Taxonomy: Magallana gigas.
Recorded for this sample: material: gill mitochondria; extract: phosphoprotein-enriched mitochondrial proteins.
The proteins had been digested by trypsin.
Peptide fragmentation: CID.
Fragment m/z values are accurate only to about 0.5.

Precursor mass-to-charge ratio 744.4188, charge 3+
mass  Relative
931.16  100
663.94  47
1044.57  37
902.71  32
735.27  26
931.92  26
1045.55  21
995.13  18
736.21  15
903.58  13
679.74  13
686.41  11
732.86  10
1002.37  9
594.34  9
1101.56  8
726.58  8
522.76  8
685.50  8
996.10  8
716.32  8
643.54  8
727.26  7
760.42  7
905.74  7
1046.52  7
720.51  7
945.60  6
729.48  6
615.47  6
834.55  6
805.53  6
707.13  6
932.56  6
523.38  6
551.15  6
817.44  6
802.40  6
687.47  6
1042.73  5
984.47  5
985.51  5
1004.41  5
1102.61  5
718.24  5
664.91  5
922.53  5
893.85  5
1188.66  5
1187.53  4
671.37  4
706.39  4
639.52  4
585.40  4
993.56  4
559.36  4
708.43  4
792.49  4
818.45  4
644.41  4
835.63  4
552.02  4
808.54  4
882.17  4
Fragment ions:
y(9)^2+: 522.76
b(10)^2+: 594.34
y(17)^3+: 663.94
y(12)^2+: 708.43
y(6): 735.27
y(6) isotope: 736.21
y(7): 834.55
y(7) isotope: 835.63
y(16)^2+: 931.16
y(17)^2+: 995.13
b(9): 1002.37
y(9): 1044.57
y(9) isotope: 1045.55
b(10): 1187.53
First choice: LEKPFSNEGK[Carbamidomethyl]PLVIQFTVK, probability 0.70 or LEKPFSNE[Carbamidomethyl]GKPLVIQFTVK, probability 0.10 or LEK[Carbamidomethyl]PFSNEGKPLVIQFTVK, probability 0.05 or none of these, probability 0.15
The fragments leave the site open.